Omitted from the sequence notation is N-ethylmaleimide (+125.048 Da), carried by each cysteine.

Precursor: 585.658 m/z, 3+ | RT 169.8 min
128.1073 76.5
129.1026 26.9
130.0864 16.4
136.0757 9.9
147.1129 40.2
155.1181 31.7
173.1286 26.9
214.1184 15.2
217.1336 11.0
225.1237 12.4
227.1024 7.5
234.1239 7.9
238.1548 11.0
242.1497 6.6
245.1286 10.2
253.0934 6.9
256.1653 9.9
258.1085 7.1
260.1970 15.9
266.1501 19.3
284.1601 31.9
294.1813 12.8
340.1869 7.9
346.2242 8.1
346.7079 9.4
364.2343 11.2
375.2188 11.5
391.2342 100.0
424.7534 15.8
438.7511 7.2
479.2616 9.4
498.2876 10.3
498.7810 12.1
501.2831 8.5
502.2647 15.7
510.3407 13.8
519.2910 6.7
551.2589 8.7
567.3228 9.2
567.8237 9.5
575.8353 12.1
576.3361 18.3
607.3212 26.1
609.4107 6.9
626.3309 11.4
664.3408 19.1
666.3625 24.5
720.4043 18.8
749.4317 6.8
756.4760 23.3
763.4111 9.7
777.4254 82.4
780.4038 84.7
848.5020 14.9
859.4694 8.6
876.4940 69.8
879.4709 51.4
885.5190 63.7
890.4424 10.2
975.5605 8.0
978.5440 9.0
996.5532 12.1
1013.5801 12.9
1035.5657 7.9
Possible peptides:
1) LLHDQLGVVNFQPFK, 99%
Modified residues: none
Calculated mass: 1753.9515 Da
Matched intensity: 57%
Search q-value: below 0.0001
From protein: Coatomer subunit alpha (alphaCOP, O77285)
Precursor neutral mass: 1753.952 Da
Order not fixed by the main ion series: L1-H3
Assignments:
y3: 391.23
y6: 780.40
b7: 777.43
b8: 876.49
y7: 879.47
y1: 147.11
y1-H2O: 129.10
b5: 607.32
y5: 666.36
b6: 720.40
y1-NH3: 130.09
y4-NH3: 502.26
int(VN): 214.12
a8: 848.50
y2: 294.18
b3: 364.23
int(PF-CO): 217.13
int(PF): 245.13
int(GVV): 256.17
b4: 479.26
y8: 978.54
b8-NH3: 859.47
y4-H2O: 501.28
b3-H2O: 346.22
b9: 975.56
y9: 1035.57
b8 2+: 438.75
int(HD): 253.09
a7: 749.43
y4: 519.29
int(QL): 242.15

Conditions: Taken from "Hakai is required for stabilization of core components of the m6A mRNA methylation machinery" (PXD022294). This sample is of Drosophila melanogaster origin. Experimental condition: strain: S2R+; material: cells; genotype: control knockdown (lacZ dsRNA). Peptides were generated by digestion with trypsin. Recorded with HCD fragmentation (instrument: Q Exactive Plus).